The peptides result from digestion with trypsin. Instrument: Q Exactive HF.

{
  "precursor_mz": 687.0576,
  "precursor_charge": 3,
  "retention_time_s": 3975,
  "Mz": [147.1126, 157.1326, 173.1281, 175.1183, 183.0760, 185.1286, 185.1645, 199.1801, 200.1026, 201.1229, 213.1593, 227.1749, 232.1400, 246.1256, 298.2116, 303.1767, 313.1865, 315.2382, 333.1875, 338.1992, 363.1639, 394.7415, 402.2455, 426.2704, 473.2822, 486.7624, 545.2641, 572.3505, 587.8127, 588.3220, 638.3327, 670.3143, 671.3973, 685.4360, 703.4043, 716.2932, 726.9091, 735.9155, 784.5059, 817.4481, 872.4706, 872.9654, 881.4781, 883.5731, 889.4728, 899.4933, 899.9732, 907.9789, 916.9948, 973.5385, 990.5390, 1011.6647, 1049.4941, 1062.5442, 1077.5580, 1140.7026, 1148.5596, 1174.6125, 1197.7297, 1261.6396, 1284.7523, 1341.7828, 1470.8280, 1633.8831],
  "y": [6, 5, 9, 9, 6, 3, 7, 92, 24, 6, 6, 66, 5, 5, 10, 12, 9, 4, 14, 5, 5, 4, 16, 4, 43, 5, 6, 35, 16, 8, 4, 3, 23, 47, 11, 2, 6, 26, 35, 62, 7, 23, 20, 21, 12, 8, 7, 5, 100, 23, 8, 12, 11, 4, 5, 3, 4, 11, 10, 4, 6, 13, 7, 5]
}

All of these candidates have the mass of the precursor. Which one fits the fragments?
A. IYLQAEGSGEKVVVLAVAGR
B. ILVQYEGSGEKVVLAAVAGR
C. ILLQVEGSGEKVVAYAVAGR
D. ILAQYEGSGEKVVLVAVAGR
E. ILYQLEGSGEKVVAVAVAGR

D

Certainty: very high
Annotated peaks:
  175.1183 y1
  232.1400 y2
  303.1767 y3
  402.2455 y4
  473.2822 y5
  572.3505 y6
  685.4360 y7
  784.5059 y8
  883.5731 y9
  1011.6647 y10
  1140.7026 y11
  1197.7297 y12
  1284.7523 y13
  1341.7828 y14
  671.3973 y14(2+)
  1470.8280 y15
  735.9155 y15(2+)
  1633.8831 y16
  817.4481 y16(2+)
  881.4781 y17(2+)
  916.9948 y18(2+)
  973.5385 y19(2+)
  227.1749 b2
  298.2116 b3
  426.2704 b4
  638.3327 b12(2+)
  726.9091 y15-H2O(2+)
  872.4706 y17-H2O(2+)
  872.9654 y17-NH3(2+)
  199.1801 a2
  157.1326 internal-LA-CO
  185.1286 internal-LA
  185.1645 internal-VL-CO
  200.1026 internal-AQ
  213.1593 internal-VL
  313.1865 internal-LAQ
  363.1639 internal-AQY